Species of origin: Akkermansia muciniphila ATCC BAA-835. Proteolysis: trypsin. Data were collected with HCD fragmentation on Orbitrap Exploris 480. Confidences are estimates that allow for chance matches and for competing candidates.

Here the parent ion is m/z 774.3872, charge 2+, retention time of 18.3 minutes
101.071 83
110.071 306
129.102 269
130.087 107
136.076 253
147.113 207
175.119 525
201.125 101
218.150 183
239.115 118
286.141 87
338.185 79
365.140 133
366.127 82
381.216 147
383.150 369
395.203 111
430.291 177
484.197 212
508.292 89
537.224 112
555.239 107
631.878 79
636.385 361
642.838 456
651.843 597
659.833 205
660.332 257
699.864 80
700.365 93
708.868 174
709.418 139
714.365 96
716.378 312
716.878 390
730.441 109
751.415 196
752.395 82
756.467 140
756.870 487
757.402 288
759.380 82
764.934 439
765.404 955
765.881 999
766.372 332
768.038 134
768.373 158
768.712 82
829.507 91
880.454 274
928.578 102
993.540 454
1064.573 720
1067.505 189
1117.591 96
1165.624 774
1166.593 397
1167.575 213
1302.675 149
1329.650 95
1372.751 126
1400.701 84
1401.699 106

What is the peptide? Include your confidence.
MNHTALEDKLGYR, high, 99%

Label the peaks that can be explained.
175.119 -> y(1), 338.185 -> y(2), 395.203 -> y(3), 508.292 -> y(4), 636.385 -> y(5), 751.415 -> y(6), 880.454 -> y(7), 993.540 -> y(8), 1064.573 -> y(9), 1165.624 -> y(10), 1302.675 -> y(11), 651.843 -> y(11)(2+), 708.868 -> y(12)(2+), 383.150 -> b(3), 484.197 -> b(4), 555.239 -> b(5), 642.838 -> y(11)-H2O(2+), 699.864 -> y(12)-H2O(2+), 700.365 -> y(12)-NH3(2+), 365.140 -> b(3)-H2O, 366.127 -> b(3)-NH3, 537.224 -> b(5)-H2O, 765.881 -> parent-NH3(2+), 239.115 -> internal HT, 110.071 -> imm(H), 136.076 -> imm(Y)

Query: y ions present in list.
y1, y2, y3, y4, y5, y6, y7, y8, y9, y10, y11 and y12.

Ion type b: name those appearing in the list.
b3, b4 and b5.

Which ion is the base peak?
The ion parent-NH3(2+) gives the peak at m/z 765.881; it corresponds to the whole peptide after loss of ammonia.

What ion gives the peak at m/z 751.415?
Ion: y(6). m/z: 751.415. Corresponds to the last 6 residues (DKLGYR), charge 1+.